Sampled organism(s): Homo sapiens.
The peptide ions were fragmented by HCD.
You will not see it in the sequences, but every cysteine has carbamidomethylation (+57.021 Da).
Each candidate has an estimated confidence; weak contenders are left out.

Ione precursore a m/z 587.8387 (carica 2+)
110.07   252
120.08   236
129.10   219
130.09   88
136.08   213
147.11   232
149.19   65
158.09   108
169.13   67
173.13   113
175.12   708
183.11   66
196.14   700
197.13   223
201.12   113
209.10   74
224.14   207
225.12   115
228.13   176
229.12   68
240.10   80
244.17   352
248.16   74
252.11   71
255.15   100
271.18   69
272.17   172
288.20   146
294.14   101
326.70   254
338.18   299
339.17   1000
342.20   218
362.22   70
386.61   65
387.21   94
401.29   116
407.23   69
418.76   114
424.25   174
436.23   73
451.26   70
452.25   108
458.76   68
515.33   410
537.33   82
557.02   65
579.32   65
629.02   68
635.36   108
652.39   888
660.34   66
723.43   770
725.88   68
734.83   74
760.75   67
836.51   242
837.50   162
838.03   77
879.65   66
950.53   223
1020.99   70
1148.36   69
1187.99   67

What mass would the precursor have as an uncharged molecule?
1173.663 Da, which is the difference m/z − 1.00728 multiplied by 2.

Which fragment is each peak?
175.12,y1
288.20,y2
401.29,y3
515.33,y4
652.39,y5
326.70,y5++
723.43,y6
362.22,y6++
836.51,y7
418.76,y7++
225.12,b2
339.17,b3
452.25,b4
660.34,b6
158.09,y1-NH3
271.18,y2-NH3
635.36,y5-NH3
197.13,a2
424.25,a4
579.32,prec-NH3++
209.10,int. AH
228.13,int. LN
252.11,int. HN
436.23,int. NLAH
110.07,imm H

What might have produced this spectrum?
(pyro)-QLNLAHNILR
How sure: 99%

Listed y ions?
y1, y2, y3, y4, y5, y6 and y7.

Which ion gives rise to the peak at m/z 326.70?
Peak m/z 326.70 -> y5++: the last 5 residues (HNILR), charge 2+.

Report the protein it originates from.
Prolargin (PRELP, P51888), residues 225 to 234.